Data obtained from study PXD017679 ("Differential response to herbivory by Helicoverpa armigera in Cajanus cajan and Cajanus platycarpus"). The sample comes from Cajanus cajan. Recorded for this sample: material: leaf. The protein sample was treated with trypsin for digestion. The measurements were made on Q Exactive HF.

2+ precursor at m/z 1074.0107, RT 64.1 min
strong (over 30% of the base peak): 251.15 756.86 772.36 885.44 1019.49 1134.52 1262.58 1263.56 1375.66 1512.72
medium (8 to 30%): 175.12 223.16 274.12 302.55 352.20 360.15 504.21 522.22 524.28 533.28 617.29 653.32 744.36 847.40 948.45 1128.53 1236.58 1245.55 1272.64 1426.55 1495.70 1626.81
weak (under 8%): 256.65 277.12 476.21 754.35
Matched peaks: y1 = 175.12, y4 = 524.28, y5 = 653.32, y7 = 847.40, y8 = 948.45, y9 = 1019.49, y10 = 1134.52, y11 = 1262.58, y12 = 1375.66, y13 = 1512.72, y13++ = 756.86, b5 = 522.22, b7 = 772.36, b8 = 885.44, b10 = 1128.53, y11-NH3 = 1245.55, y13-NH3 = 1495.70, b3-H2O = 274.12, b5-H2O = 504.21, b6-H2O = 617.29, b7-H2O = 754.35, a7 = 744.36, int. IH-CO = 223.16, int. IH = 251.15, int. FE = 277.12, int. TIH = 352.20
Rank 1: GSFETIHLQDATGHEFTTR
Confidence: likely, 65%
Could also be: GSFETIHIQDATGHEFTTR, long shot, 30%
These differ only by I and L, which have the same mass.